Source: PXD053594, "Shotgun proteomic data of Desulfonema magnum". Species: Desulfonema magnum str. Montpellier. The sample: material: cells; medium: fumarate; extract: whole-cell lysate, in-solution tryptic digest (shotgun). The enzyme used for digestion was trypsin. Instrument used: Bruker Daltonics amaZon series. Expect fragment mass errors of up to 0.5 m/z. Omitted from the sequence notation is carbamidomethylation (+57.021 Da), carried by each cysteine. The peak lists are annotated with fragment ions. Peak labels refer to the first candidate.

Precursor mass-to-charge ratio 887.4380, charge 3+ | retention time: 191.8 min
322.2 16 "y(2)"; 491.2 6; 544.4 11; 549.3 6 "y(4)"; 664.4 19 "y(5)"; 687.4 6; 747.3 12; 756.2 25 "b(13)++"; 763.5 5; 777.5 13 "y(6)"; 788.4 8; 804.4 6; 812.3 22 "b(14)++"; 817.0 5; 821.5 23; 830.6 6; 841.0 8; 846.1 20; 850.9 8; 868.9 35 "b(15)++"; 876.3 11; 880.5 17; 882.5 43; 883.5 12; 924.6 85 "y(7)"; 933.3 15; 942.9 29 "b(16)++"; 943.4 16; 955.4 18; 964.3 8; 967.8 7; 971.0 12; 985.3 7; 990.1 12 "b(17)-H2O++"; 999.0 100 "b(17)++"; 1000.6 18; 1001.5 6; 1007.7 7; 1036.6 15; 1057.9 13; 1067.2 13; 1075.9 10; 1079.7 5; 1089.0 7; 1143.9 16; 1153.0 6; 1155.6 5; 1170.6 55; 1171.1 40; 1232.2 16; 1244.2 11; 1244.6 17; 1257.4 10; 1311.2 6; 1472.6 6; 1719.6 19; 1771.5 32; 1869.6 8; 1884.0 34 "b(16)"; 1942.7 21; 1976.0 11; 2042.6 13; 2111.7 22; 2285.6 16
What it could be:
- AAEYFRDEEGQDVLIFIDNIFR	90%
Modifications: none
Theoretical neutral mass: 2659.2918 Da
Intensity explained: 36%
Bond coverage: 7 of 21
Protein: ATP synthase subunit beta (atpD, A0A975BXK7)
Position in protein: 234-255
Species: Desulfonema magnum
Peptide ends: one end was not made by the enzyme
Order taken from the database: A1-V13, N19-I20, F21-R22